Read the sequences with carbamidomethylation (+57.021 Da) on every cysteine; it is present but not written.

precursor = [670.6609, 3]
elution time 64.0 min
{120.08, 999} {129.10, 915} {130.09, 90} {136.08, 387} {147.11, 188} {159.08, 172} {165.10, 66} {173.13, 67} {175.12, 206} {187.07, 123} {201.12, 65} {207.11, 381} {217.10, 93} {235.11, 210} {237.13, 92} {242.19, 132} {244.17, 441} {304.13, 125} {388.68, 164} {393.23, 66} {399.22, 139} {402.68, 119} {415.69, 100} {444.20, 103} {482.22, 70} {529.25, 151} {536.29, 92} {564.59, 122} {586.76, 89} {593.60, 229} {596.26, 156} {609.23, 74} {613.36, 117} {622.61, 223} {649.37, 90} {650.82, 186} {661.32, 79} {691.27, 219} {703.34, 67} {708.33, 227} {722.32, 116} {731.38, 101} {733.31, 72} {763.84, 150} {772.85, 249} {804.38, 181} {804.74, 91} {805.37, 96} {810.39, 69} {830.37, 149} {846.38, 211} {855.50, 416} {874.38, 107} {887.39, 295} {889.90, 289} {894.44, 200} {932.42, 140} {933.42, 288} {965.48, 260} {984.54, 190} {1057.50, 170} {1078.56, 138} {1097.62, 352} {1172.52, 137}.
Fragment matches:
mz,ion
129.10,y1-H2O
244.17,y2
136.08,immonium Y
965.48,y8
691.27,b6
894.44,y7
147.11,y1
159.08,a2
932.42,b8
1078.56,y9
187.07,b2
402.68,b7++
731.38,y6
130.09,y1-NH3
Candidate sequences:
1) DADKM[Oxidation]NLQIAYNMEIPK	firm, 99%
Mods: oxidation on M5
Formula: C86H140N22O29S2
Calculated monoisotopic mass: 2008.9598 Da
Intensity explained: 29%
Bond coverage: 9 of 16
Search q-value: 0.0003
Protein match: Vitellogenin domain-containing protein (apobb.1, A0A8C4GX89)
Neutral mass: 2008.961 Da

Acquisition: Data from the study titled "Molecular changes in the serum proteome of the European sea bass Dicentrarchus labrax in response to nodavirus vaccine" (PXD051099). Organism of origin: Dicentrarchus labrax. Experimental condition: material: blood serum. Cleaved with trypsin. The instrument in this experiment was Orbitrap Exploris 480.